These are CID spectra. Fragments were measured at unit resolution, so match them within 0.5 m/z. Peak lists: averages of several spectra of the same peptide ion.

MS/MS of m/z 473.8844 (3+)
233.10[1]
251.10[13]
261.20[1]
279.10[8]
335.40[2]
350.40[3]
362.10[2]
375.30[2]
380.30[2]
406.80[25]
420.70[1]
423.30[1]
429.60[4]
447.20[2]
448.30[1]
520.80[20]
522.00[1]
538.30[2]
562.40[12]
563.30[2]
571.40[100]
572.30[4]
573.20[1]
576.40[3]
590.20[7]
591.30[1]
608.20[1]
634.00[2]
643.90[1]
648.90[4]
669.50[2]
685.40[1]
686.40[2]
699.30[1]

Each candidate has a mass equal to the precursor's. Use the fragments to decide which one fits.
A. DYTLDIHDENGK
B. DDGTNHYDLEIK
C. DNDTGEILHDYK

Result: A, DYTLDIHDENGK. How many b and y ions match? 11 for A, 0 for B and 2 for C.

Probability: 99%
Identified fragments: 251.10 a2+, 279.10 b2+, 350.40 y6++, 362.10 b3-H2O+, 406.80 y7++, 520.80 y9++, 562.40 y10-H2O++ or y5+, 571.40 y10++, 590.20 b5-H2O+, 591.30 b5-H2O+ isotope